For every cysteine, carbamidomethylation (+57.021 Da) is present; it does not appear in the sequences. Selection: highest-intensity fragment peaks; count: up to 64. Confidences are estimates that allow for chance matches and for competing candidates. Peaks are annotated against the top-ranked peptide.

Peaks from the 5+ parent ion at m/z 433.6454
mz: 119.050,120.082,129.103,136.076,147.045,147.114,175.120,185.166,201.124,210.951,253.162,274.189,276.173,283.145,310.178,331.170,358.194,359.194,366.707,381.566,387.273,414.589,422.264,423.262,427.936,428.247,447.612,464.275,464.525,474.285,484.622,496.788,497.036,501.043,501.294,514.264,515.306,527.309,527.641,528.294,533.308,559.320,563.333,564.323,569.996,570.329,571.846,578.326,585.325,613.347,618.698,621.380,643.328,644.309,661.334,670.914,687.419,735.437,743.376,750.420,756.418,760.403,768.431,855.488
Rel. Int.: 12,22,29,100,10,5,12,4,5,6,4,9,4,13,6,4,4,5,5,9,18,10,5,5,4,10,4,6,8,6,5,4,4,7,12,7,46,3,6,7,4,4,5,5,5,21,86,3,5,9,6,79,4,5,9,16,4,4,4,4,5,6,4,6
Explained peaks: 175.120 [y1] | 274.189 [y2] | 387.273 [y3] | 559.320 [y5] | 687.419 [y6] | 422.264 [y7(2+)] | 515.306 [y8(2+)] | 571.846 [y9(2+)] | 381.566 [y9(3+)] | 621.380 [y10(2+)] | 414.589 [y10(3+)] | 670.914 [y11(2+)] | 447.612 [y11(3+)] | 735.437 [y12(2+)] | 533.308 [y13(3+)] | 618.698 [y15(3+)] | 563.333 [y9-NH3(2+)] | 283.145 [a2] | 276.173 [internal FK] | 514.264 [internal KQQE] | 120.082 [imm(F)] | 136.076 [imm(Y)]
ID: YFKQQEVVLWRKGDIVR
ID confidence: near certain, 99%
Formula: C101H158N28O25; Source protein: Vacuolar protein sorting-associated protein 26B (VPS26B, Q4G0F5); Taxon: Homo sapiens; Measured neutral mass: 2163.191 Da

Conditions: The material is from Homo sapiens. Cleaved with trypsin. Peptides were fragmented with HCD.